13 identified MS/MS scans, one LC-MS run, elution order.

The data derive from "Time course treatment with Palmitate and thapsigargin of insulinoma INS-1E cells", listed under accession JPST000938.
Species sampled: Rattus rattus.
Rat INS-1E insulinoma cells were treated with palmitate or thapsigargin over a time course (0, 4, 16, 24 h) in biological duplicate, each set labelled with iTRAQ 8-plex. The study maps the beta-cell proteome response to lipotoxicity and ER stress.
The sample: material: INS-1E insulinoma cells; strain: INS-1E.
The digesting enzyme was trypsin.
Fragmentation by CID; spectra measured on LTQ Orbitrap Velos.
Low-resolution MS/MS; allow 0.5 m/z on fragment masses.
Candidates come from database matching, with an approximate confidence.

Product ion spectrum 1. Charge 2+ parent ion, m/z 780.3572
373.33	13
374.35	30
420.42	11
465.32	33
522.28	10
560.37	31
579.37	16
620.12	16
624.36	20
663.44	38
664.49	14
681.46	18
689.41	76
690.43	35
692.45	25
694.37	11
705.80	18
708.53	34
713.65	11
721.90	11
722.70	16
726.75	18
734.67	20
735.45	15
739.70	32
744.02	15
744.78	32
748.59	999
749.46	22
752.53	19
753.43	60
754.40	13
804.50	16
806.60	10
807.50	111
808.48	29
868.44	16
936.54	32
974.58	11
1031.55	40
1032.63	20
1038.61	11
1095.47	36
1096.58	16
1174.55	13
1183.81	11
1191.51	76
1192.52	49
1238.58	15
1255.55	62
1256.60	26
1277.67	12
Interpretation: [+304.2054]-C[+57.0215]GGIDEM[+15.9949]QSSR, probability 90%
Peak labels:
b1	465.32
y5	624.36
b4	692.45
y6	753.43
y6 13C	754.40
b5	807.50
b5 13C	808.48
b6	936.54
y10	1095.47
y10 13C	1096.58

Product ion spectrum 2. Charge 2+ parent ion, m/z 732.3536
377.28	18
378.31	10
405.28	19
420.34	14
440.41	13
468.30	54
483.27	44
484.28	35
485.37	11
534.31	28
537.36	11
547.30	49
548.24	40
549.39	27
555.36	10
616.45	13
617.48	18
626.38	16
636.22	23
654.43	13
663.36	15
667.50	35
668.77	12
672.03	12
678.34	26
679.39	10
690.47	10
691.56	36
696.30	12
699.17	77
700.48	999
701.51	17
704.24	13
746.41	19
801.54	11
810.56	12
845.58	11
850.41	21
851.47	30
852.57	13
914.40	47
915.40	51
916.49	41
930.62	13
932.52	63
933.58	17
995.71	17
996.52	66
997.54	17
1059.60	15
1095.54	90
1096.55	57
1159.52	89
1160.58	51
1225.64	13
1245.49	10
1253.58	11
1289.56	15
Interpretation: [+304.2054]-YSVM[+15.9949]EETER, probability 90%
Peak labels:
b1	468.30
y4	534.31
y8	996.52
y8 13C	997.54
b7	1160.58

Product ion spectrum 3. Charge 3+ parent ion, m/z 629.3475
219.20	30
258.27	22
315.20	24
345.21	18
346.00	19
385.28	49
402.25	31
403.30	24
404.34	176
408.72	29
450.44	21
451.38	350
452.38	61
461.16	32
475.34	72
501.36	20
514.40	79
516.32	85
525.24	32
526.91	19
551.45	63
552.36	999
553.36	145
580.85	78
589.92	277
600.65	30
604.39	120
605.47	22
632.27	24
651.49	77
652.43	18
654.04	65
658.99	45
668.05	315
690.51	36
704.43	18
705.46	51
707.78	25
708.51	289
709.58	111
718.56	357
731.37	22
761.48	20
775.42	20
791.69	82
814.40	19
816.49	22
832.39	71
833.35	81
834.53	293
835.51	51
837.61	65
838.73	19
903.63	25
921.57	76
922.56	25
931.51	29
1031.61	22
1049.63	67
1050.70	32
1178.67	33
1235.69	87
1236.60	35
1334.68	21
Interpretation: [+304.2054]-VAETESQEGVTK[+304.2054], probability 99%
Peak labels:
b1	404.34
y1	451.38
b2	475.34
b7-H2O^2+	516.32
b7^2+	525.24
y2	552.36
y2 13C	553.36
b8-H2O^2+	580.85
b8^2+	589.92
b3	604.39
b3 13C	605.47
y3	651.49
y3 13C	652.43
b10-H2O^2+	658.99
b10^2+	668.05
y4-H2O	690.51
b4	705.46
y4	708.51
y4 13C	709.58
b11^2+	718.56
b5-H2O	816.49
b5	834.53
b5 13C	835.51
y5	837.61
y5 13C	838.73
b6	921.57
b6 13C	922.56
b7-H2O	1031.61
b7	1049.63
b7 13C	1050.70
b8	1178.67
b9	1235.69
b9 13C	1236.60
b10	1334.68

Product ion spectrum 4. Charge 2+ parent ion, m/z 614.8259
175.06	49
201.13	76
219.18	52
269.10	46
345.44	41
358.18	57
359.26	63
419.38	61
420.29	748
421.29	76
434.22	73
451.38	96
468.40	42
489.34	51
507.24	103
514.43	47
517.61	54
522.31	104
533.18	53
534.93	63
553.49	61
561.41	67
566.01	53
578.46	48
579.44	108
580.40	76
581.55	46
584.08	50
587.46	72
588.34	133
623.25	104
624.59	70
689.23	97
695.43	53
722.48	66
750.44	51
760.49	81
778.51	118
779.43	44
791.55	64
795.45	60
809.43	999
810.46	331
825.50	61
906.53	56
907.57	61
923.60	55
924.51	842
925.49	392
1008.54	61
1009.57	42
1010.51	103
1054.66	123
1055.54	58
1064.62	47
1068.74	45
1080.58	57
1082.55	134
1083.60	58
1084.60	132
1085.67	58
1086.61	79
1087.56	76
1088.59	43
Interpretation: [+304.2054]-DSVTAFER, probability 99%
Peak labels:
y1	175.06
b1	420.29
b1 13C	421.29
y3-NH3	434.22
y3	451.38
b2-H2O	489.34
b2	507.24
y4	522.31
a3	578.46
b3-H2O	588.34
y5	623.25
b4-H2O	689.23
y6	722.48
b5-H2O	760.49
b5	778.51
b5 13C	779.43
y7-H2O	791.55
y7	809.43
y7 13C	810.46
b6-H2O	907.57
b7	1054.66
b7 13C	1055.54

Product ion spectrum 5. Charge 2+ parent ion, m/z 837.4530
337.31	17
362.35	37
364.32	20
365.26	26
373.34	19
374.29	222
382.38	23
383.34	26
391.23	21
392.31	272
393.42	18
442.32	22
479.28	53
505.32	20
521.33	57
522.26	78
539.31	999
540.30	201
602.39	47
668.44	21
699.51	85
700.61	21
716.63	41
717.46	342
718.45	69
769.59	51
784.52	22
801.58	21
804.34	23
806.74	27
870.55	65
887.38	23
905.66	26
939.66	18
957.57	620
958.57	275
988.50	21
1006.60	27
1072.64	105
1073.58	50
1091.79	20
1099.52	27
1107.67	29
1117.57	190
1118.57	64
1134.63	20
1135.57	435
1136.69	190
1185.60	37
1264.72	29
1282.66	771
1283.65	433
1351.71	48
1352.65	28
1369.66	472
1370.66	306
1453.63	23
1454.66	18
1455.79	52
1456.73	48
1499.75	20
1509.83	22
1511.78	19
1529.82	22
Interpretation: [+304.2054]-SPLDSTTEPPAVR, probability 99%
Peak labels:
a1	364.32
b1	392.31
b1 13C	393.42
y4	442.32
y9^2+	479.28
y5-H2O	521.33
y5	539.31
y5 13C	540.30
b3	602.39
y6	668.44
b4-H2O	699.51
b4-H2O 13C	700.61
b4	717.46
b4 13C	718.45
y7	769.59
b5	804.34
y8	870.55
b6-H2O	887.38
b6	905.66
y9	957.57
y9 13C	958.57
b7-H2O	988.50
b7	1006.60
y10	1072.64
y10 13C	1073.58
a8	1107.67
b8-H2O	1117.57
b8-H2O 13C	1118.57
b8	1135.57
b8 13C	1136.69
y11	1185.60
y12-H2O	1264.72
y12	1282.66
y12 13C	1283.65
b12	1499.75

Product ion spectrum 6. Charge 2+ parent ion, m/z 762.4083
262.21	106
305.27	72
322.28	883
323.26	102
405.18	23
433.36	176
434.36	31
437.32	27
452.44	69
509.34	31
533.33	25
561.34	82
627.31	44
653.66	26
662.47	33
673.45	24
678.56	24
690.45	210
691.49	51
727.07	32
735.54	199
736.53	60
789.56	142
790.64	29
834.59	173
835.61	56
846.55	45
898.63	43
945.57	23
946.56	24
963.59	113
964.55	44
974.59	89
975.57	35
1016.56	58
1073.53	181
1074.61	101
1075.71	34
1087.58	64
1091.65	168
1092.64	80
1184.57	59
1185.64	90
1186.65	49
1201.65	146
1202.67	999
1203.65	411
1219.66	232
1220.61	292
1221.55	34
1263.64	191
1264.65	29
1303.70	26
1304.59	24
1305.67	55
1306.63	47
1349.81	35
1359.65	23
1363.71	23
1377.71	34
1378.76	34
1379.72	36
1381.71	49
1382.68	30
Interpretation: [+304.2054]-QQEVGQLDFR, probability 99%
Peak labels:
y2-NH3	305.27
y2	322.28
b1	433.36
b1 13C	434.36
y3	437.32
b2	561.34
a3	662.47
b3-NH3	673.45
y5	678.56
b3	690.45
b3 13C	691.49
y6	735.54
y6 13C	736.53
b4	789.56
b4 13C	790.64
y7	834.59
y7 13C	835.61
b5	846.55
y8-H2O	945.57
y8	963.59
y8 13C	964.55
b6	974.59
b6 13C	975.57
y9-H2O	1073.53
b7	1087.58
y9	1091.65
y9 13C	1092.64
b8-NH3	1185.64
b8-NH3 13C	1186.65
b8	1202.67
b8 13C	1203.65
b9	1349.81

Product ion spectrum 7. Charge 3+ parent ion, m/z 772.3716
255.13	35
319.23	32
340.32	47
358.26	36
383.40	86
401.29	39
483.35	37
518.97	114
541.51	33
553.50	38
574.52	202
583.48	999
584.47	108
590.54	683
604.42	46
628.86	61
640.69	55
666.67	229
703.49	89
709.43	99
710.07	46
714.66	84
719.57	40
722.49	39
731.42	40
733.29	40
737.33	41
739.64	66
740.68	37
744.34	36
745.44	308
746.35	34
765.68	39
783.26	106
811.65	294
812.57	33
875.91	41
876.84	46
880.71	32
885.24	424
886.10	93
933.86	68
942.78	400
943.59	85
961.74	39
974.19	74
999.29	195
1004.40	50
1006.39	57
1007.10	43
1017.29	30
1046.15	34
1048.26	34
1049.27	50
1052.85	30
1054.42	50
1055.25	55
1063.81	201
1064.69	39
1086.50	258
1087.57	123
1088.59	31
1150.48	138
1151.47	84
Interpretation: [+42.0106]-M[+15.9949]ELDFGHFDERDK[+304.2054]ASR, probability 99%
Peak labels:
b2	319.23
y4^2+	383.40
y7^2+	583.48
y12^3+	590.54
y14^3+	666.67
b11-H2O^2+ or y15^3+	709.43
y9^2+ or b15^3+	714.66
b6-H2O	733.29
y4	765.68
y10^2+	783.26
y11^2+	811.65
y5	880.71
y12^2+	885.24
y13^2+	942.78
y14^2+	999.29
y15^2+	1063.81
b9	1150.48
b9 13C	1151.47

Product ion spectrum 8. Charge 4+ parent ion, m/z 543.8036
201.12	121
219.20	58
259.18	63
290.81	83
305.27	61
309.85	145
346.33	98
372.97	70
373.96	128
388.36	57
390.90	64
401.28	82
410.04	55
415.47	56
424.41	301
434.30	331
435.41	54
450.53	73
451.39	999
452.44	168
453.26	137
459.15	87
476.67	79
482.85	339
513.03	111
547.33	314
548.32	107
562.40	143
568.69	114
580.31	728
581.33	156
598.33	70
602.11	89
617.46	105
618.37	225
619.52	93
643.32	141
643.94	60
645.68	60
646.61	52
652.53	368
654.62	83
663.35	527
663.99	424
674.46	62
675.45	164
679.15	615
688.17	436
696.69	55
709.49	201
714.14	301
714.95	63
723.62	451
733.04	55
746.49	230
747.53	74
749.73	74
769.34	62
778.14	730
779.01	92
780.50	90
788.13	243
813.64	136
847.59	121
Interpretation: [+304.2054]-EIAGATPYITAAEEK[+304.2054], probability 99%
Peak labels:
y2^2+	290.81
b5^2+	373.96
y4^2+	390.90
b1	434.30
b1 13C	435.41
y1	451.39
y1 13C	452.44
b2	547.33
b2 13C	548.32
y2-H2O	562.40
y2	580.31
y2 13C	581.33
b9-H2O^2+	602.11
b3	618.37
b3 13C	619.52
b10-H2O^2+	652.53
y9^2+	663.35
b4	675.45
b11-H2O^2+	688.17
y3	709.49
y10^2+	714.14
b12-H2O^2+	723.62
b5	746.49
b5 13C	747.53
y11^2+	749.73
y12^2+	778.14
y4	780.50
b13-H2O^2+	788.13
y13^2+	813.64
b6	847.59

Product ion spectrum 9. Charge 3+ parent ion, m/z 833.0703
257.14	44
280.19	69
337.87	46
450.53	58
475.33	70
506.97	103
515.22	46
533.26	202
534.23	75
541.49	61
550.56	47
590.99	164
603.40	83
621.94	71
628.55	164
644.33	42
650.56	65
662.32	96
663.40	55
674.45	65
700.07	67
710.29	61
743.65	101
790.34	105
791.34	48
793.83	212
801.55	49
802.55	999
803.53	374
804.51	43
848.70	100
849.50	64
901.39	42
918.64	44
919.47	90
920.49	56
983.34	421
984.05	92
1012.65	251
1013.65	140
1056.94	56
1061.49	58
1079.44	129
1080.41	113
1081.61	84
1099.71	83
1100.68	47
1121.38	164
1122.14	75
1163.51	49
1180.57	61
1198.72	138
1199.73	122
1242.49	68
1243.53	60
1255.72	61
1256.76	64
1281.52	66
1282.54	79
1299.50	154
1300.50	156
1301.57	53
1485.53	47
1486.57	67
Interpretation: [+304.2054]-GIQAQPISVGYC[+57.0215]EQEFEHT, probability 99%
Peak labels:
y2	257.14
b2	475.33
b7^2+	506.97
y4-H2O	515.22
y4	533.26
y4 13C	534.23
b9-H2O^2+	590.99
b3	603.40
y9^2+	621.94
b10^2+	628.55
y5-H2O	644.33
y10^2+	650.56
y5	662.32
y5 13C	663.40
b4	674.45
y11^2+	700.07
y12^2+	743.65
y6	790.34
y6 13C	791.34
b5	802.55
b5 13C	803.53
y14^2+	848.70
y7-H2O	901.39
b14^2+	918.64
y7	919.47
y7 13C	920.49
b15^2+	983.34
b7	1012.65
b7 13C	1013.65
y8-H2O	1061.49
y8	1079.44
b8	1099.71
b8 13C	1100.68
b17^2+	1121.38
b9	1198.72
b9 13C	1199.73
y9	1242.49
y9 13C	1243.53
b10	1255.72
y10-H2O	1281.52
y10	1299.50
y10 13C	1300.50
y12	1485.53

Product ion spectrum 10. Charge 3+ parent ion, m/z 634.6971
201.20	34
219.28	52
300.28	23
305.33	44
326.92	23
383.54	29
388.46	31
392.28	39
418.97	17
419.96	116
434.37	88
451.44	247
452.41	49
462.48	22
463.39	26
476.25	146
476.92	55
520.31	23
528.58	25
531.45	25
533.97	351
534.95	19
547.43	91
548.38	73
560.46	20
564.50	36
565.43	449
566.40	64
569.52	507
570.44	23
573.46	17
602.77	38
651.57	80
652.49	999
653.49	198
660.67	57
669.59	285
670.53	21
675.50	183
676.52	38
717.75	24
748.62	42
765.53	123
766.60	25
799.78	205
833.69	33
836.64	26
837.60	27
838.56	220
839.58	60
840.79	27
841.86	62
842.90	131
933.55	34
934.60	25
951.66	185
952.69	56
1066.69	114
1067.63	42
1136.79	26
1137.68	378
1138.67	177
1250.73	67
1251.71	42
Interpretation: [+304.2054]-ELQYIDAISNK[+304.2054], probability 99%
Peak labels:
y3^2+	326.92
b4^2+	419.96
b1	434.37
y1	451.44
y1 13C	452.41
y6^2+ or b5^2+	476.25
b6^2+	533.97
b2	547.43
b7-H2O^2+	560.46
y2	565.43
y2 13C	566.40
b7^2+	569.52
y3	652.49
y3 13C	653.49
b9^2+ or y9-H2O^2+	669.59
b3	675.50
b3 13C	676.52
y4-NH3	748.62
y4	765.53
y4 13C	766.60
y5	836.64
b4	838.56
b4 13C	839.58
y6 or b5	951.66
b6	1066.69
b6 13C	1067.63
b7	1137.68
b7 13C	1138.67
b8	1250.73
b8 13C	1251.71

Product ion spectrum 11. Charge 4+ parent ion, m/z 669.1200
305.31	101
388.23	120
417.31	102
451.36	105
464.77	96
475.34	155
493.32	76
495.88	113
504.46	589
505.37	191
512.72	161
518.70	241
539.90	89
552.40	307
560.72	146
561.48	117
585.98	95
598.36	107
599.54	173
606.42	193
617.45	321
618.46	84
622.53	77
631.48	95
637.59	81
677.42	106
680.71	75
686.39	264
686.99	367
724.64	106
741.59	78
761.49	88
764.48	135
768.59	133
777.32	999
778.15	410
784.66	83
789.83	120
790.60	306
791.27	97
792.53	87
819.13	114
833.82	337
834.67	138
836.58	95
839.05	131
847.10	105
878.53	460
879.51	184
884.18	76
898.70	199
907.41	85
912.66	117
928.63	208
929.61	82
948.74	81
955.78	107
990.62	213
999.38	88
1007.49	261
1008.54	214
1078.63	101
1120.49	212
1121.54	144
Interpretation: [+304.2054]-TSLADDTLK[+304.2054]LENM[+15.9949]LSELR, probability 99%
Peak labels:
y3	417.31
b2-H2O	475.34
b2	493.32
y4	504.46
y4 13C	505.37
y9^2+	560.72
b3	606.42
y5	617.45
y5 13C	618.46
b4	677.42
y6	764.48
y10^2+ or b9^2+	777.32
b5	792.53
y11^2+ or b10^2+	833.82
y7	878.53
y7 13C	879.51
y12^2+	884.18
b11^2+	898.70
b6	907.41
b12^2+	955.78
y14^2+	999.38
y8	1007.49

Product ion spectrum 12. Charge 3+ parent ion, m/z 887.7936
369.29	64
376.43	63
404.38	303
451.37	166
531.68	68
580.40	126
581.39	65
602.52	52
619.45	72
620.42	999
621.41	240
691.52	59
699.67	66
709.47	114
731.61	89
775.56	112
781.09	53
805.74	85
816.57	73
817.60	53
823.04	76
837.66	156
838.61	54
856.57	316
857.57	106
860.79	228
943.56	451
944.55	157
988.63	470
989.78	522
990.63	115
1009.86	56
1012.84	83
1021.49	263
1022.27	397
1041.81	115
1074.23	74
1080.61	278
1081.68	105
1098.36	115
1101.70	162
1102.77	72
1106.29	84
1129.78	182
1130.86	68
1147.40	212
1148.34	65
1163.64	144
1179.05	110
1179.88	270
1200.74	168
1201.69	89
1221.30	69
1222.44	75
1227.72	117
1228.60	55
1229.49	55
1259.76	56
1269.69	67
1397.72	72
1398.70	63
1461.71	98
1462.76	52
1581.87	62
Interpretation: [+304.2054]-VTDPVGDIVSFM[+15.9949]HSFEEK[+304.2054], probability 99%
Peak labels:
a1	376.43
b1	404.38
y1	451.37
y2	580.40
b3	620.42
b3 13C	621.41
y3-H2O	691.52
y3	709.47
y9^2+	731.61
y10^2+	781.09
b5	816.57
y11^2+	837.66
y4	856.57
y4 13C	857.57
y5	943.56
y5 13C	944.55
b7	988.63
y15^2+	1021.49
b16^2+	1041.81
y6	1080.61
y6 13C	1081.68
b8	1101.70
b8 13C	1102.77
b17^2+	1106.29
y17^2+	1129.78
b9	1200.74
b9 13C	1201.69
y7	1227.72
y7 13C	1228.60
b10-H2O	1269.69
y9	1461.71
y9 13C	1462.76
b12	1581.87

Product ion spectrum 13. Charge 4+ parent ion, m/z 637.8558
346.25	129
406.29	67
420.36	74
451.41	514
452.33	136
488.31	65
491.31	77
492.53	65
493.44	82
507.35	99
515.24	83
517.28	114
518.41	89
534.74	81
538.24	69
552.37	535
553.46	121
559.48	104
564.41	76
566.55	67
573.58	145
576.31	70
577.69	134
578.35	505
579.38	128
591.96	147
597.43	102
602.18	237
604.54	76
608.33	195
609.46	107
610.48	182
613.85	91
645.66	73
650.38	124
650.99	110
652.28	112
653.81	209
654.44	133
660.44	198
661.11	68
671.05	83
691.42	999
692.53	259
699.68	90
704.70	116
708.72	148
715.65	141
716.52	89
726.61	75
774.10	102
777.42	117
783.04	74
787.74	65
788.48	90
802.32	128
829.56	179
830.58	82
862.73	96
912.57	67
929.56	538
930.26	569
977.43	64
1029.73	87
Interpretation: [+304.2054]-DSAIPTLESVVFGVNYTK[+304.2054], probability 99%
Peak labels:
b1	420.36
y1	451.41
y1 13C	452.33
b2	507.35
y2	552.37
y2 13C	553.46
b3	578.35
b3 13C	579.38
b10-H2O^2+	650.38
b4	691.42
b4 13C	692.53
y11^2+	774.10
b5	788.48
y4	829.56
y14^2+	929.56